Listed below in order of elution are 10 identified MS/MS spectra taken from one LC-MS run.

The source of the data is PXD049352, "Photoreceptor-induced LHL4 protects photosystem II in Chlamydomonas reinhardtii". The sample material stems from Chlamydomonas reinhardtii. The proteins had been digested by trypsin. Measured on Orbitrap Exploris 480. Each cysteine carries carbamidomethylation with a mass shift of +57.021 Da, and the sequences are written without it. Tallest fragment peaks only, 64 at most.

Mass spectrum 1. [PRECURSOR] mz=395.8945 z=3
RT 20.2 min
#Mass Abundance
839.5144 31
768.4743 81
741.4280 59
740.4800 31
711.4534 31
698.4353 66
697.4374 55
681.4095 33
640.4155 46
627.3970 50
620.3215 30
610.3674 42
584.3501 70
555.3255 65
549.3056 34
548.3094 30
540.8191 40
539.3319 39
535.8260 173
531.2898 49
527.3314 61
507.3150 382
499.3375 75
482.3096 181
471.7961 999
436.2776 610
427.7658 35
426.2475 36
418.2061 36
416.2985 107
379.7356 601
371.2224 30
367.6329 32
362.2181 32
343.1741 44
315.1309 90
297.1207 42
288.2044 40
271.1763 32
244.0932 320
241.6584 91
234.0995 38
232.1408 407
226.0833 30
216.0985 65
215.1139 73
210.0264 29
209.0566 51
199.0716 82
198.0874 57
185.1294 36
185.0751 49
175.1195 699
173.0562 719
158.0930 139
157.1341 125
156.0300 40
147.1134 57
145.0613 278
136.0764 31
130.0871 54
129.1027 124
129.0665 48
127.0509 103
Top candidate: DGAALEGRKLR
Conf.: 0.99
Peaks accounted for:
129.07 → internal-GA
145.06 → a2
157.13 → internal-AL-CO
158.09 → y1-NH3
173.06 → b2
175.12 → y1
185.13 → internal-AL
216.10 → a3
226.08 → b3-H2O
244.09 → b3
271.18 → y2-NH3
288.20 → y2
297.12 → b4-H2O
315.13 → b4
343.17 → internal-EGR
371.22 → y6-NH3++
379.74 → y6++
416.30 → y3
427.77 → y7-NH3++
436.28 → y7++
471.80 → y8++
507.32 → y9++
535.83 → y10++

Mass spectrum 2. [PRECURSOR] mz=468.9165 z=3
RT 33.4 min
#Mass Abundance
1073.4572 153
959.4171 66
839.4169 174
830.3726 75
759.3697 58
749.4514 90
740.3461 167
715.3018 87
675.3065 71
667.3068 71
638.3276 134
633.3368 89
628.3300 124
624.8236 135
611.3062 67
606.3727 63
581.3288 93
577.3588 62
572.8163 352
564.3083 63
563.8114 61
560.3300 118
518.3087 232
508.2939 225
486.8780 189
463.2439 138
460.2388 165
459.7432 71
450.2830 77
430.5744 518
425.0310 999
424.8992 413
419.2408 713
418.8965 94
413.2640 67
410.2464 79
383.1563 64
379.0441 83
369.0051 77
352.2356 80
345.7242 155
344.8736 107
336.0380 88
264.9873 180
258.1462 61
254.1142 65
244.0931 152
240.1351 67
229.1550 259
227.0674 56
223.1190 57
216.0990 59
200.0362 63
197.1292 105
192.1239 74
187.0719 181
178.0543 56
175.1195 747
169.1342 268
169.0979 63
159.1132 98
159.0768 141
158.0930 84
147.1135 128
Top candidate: DQEGRELFVRR
Conf.: 0.99
Peaks accounted for:
158.09 → y1-NH3
175.12 → y1
216.10 → a2
227.07 → b2-NH3
244.09 → b2
344.87 → y8+++
345.72 → y5++
410.25 → y6++
413.26 → y3-NH3
430.57 → y10+++
463.24 → parent-NH3+++
508.29 → y8-NH3++
560.33 → y4-NH3
572.82 → y9-NH3++
577.36 → y4
581.33 → y9++
715.30 → b6

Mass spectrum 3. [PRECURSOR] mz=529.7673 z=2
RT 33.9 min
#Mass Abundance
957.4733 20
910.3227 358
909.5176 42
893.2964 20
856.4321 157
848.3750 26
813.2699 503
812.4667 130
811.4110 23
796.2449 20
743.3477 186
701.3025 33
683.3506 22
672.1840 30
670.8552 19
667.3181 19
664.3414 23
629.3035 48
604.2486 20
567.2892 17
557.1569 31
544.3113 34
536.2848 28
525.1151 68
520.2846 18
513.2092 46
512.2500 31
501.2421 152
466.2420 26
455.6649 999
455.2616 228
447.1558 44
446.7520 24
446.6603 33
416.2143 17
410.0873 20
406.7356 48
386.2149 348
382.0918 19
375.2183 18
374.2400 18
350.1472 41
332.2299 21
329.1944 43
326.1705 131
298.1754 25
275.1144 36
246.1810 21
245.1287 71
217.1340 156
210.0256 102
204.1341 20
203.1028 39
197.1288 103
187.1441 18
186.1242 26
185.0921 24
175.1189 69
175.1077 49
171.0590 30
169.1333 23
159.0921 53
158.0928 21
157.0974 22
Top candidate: TTINYQYR
Conf.: 0.90
Peaks accounted for:
158.09 → y1-NH3
175.11 → a2
175.12 → y1
185.09 → b2-H2O
203.10 → b2
298.18 → b3-H2O
466.24 → y3
629.30 → y4
743.35 → y5
856.43 → y6
957.47 → y7

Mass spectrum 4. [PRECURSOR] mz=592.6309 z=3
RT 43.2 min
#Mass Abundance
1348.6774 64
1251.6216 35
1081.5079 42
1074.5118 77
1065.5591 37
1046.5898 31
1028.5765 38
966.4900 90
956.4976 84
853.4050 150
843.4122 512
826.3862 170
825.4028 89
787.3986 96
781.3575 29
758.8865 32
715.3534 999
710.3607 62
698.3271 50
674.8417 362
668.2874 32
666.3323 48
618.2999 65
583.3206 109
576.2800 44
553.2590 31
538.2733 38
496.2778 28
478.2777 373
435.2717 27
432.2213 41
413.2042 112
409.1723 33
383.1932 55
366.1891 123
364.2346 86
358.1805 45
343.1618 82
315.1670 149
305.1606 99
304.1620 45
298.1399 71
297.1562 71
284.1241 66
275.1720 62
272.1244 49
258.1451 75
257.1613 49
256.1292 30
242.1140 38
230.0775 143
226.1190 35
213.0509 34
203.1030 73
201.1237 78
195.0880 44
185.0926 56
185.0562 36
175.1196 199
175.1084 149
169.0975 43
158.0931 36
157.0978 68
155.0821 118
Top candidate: TTGPAPGEVLGKDYDQK
Conf.: 0.99
Peaks accounted for:
175.11 → a2
185.09 → b2-H2O
203.10 → b2
226.12 → internal-GPA
242.11 → b3-H2O
256.13 → internal-TGP
257.16 → y2-H2O
258.15 → y2-NH3
275.17 → y2
284.12 → internal-PGE
383.19 → internal-PGEV
496.28 → internal-PGEVL
553.26 → y4
666.33 → y12-NH3++
668.29 → y5
674.84 → y12++
710.36 → y13++
758.89 → y14++
787.40 → y15++
853.41 → y7
966.49 → y8
1065.56 → y9
1251.62 → y11
1348.68 → y12
Likely co-fragmented peptide: NDIQPWQER (2+, m/z 593.29): y1 175.12, b2 230.08, y2 304.16, b3 343.16, y3 432.22, y4 618.30, y5 715.35, y6 843.41, y7 956.50

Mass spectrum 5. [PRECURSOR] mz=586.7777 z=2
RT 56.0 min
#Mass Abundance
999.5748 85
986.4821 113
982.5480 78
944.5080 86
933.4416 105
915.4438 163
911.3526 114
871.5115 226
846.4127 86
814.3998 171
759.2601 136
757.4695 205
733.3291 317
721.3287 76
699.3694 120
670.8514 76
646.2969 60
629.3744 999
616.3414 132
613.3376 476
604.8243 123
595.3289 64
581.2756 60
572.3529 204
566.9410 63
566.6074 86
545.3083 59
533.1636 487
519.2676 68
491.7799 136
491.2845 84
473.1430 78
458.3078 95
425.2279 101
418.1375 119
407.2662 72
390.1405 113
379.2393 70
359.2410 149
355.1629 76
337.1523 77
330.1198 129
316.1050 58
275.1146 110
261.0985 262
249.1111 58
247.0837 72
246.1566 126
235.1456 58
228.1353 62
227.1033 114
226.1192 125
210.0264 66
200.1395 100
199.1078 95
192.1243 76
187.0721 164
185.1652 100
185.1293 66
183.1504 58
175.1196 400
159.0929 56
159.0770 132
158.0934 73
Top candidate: ADATDYEFIK
Conf.: 0.90
Peaks accounted for:
159.08 → a2
187.07 → b2
407.27 → y3
699.37 → y5
814.40 → y6
915.44 → y7
986.48 → y8

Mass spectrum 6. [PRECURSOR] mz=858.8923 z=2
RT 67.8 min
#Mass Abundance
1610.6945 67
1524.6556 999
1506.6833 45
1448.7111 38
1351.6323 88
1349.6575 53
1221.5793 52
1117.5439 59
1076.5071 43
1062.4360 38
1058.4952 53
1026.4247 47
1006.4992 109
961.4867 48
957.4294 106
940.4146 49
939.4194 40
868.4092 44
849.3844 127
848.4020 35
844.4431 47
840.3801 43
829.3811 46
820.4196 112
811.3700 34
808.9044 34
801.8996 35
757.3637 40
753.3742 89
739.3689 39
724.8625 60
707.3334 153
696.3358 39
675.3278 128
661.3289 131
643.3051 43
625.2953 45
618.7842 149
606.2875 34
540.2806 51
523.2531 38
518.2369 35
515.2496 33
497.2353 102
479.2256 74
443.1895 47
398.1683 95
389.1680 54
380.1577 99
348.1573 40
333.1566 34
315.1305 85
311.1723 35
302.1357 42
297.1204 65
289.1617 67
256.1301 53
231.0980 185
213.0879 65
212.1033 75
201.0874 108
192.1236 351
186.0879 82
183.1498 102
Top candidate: EAFVELCEDSYVQK
Conf.: 0.90
Peaks accounted for:
201.09 → b2
348.16 → b3
739.37 → y6
849.38 → b7
868.41 → y7
1351.63 → y11-H2O

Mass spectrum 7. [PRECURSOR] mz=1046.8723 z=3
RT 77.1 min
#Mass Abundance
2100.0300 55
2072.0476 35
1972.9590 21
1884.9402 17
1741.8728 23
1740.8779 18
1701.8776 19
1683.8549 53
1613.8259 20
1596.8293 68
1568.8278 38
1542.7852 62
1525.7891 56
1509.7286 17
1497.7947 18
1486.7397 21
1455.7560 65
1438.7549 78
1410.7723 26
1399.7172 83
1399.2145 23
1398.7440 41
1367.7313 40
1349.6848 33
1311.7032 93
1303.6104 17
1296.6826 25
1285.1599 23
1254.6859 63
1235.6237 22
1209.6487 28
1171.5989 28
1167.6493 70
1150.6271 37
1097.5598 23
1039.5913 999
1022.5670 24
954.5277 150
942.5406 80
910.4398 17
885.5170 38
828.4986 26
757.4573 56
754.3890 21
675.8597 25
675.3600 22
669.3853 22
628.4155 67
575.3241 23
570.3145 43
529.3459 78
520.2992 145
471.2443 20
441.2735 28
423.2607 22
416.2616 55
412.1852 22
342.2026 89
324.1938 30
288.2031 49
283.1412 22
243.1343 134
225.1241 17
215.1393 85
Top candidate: ELVVEVERPSASAASASGSGSQPGGAEVLQLR
Conf.: 0.99
Peaks accounted for:
215.14 → a2
225.12 → b2-H2O
243.13 → b2
283.14 → internal-QPG
288.20 → y2
324.19 → b3-H2O
342.20 → b3
412.19 → internal-PGGAE
416.26 → y3
423.26 → b4-H2O
441.27 → b4
520.30 → y10++
529.35 → y4
570.31 → b5
575.32 → y11-H2O++
628.42 → y5
669.39 → b6
675.36 → b13-H2O++
675.86 → b13-H2O++ 13C
754.39 → b15-H2O++
757.46 → y6
828.50 → y7
885.52 → y8
942.54 → y9
954.53 → b8
1022.57 → y10-NH3
1039.59 → y10
1150.63 → y11-NH3
1167.65 → y11
1209.65 → b11
1235.62 → y26++
1254.69 → y12
1285.16 → y27++
1296.68 → b12
1311.70 → y13
1349.68 → y28++
1367.73 → b13
1398.74 → y14
1399.21 → y29++
1438.75 → b14
1455.76 → y15
1497.79 → a15
1525.79 → b15
1542.79 → y16
1568.83 → a16
1596.83 → b16
1613.83 → y17
1683.85 → b17
1740.88 → b18
1741.87 → b18 13C
1884.94 → b20
2100.03 → b22

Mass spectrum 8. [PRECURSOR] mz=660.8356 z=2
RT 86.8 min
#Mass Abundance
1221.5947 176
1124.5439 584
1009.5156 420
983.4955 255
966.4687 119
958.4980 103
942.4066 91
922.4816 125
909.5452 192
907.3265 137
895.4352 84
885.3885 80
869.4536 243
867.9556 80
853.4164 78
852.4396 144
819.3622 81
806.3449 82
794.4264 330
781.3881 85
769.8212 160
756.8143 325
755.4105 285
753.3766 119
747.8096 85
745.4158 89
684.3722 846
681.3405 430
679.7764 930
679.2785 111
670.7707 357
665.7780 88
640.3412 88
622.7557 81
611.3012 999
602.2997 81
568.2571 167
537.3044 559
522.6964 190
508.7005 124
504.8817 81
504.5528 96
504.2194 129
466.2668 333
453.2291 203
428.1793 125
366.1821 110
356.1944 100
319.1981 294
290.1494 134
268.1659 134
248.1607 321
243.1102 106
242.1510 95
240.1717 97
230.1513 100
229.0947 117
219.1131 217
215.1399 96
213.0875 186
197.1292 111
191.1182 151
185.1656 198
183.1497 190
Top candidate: VPDSQILDFMR
Conf.: 0.99
Peaks accounted for:
197.13 → b2
428.18 → internal-PDSQ
453.23 → y3
568.26 → y4
602.30 → y10-H2O++
611.30 → y10++
681.34 → y5
794.43 → y6
922.48 → y7
1009.52 → y8
1124.54 → y9
1221.59 → y10

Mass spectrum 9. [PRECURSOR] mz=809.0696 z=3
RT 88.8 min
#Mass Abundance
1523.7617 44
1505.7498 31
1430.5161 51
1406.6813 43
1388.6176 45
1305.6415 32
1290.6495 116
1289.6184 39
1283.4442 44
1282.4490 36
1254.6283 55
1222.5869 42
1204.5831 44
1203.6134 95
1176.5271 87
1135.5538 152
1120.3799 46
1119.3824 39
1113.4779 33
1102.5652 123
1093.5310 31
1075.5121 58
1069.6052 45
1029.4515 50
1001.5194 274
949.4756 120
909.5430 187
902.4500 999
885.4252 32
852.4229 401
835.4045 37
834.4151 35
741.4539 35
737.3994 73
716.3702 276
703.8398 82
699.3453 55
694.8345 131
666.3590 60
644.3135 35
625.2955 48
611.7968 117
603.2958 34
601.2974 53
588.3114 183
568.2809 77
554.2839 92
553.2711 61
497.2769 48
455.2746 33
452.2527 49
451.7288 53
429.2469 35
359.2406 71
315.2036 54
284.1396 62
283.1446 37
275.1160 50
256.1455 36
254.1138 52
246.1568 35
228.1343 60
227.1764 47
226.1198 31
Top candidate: NLSTHLADPWSTTVWQNDLAR
Conf.: 0.99
Peaks accounted for:
228.13 → b2
246.16 → y2
256.15 → internal-PW-CO
284.14 → internal-PW
359.24 → y3
451.73 → y7++
553.27 → b5
568.28 → b10++
588.31 → y5
611.80 → b11++
666.36 → b6
699.35 → y6-NH3
703.84 → b13-H2O++
716.37 → y6
737.40 → b7
834.42 → b8-H2O
835.40 → b8-NH3
852.42 → b8
885.43 → y7-NH3
902.45 → y7
949.48 → b9
1001.52 → y8
1102.57 → y9
1135.55 → b10
1203.61 → y10
1204.58 → b11-H2O
1222.59 → b11
1290.65 → y11
1406.68 → b13-H2O
1505.75 → b14-H2O
1523.76 → b14

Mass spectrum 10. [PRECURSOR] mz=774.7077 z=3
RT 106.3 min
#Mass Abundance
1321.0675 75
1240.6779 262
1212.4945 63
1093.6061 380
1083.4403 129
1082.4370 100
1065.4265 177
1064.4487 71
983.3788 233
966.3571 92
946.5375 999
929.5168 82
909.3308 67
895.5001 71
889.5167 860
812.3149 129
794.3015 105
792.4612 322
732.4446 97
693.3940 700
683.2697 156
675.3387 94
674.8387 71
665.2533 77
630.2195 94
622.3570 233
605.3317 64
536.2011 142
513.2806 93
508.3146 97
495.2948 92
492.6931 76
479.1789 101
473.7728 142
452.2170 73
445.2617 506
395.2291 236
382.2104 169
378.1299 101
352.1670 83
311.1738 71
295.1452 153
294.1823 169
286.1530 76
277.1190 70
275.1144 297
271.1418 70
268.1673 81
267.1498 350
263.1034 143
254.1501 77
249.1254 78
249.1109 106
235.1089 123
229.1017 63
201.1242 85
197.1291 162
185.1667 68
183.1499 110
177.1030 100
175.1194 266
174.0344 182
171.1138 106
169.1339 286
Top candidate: FDDTGFENGVFFGPVANLTFK
Conf.: 0.99
Peaks accounted for:
169.13 → internal-PV-CO
171.11 → internal-VA
197.13 → internal-PV
235.11 → a2
249.13 → internal-TF
254.15 → internal-GPV
263.10 → b2
267.15 → internal-FF-CO
268.17 → internal-PVA
271.14 → internal-NGV
277.12 → internal-FE
294.18 → y2
295.15 → internal-FF
352.17 → internal-FFG
378.13 → b3
382.21 → internal-PVAN
395.23 → y3
445.26 → y8++
473.77 → y9++
479.18 → b4
495.29 → internal-PVANL
508.31 → y4
536.20 → b5
605.33 → y5-NH3
622.36 → y5
665.25 → b6-H2O
683.27 → b6
693.39 → y6
792.46 → y7
794.30 → b7-H2O
812.31 → b7
889.52 → y8
909.33 → b8-NH3
929.52 → y9-NH3
946.54 → y9
966.36 → b9-NH3
983.38 → b9
1065.43 → b10-NH3
1082.44 → b10
1083.44 → b10 13C
1093.61 → y10
1212.49 → b11-NH3
1240.68 → y11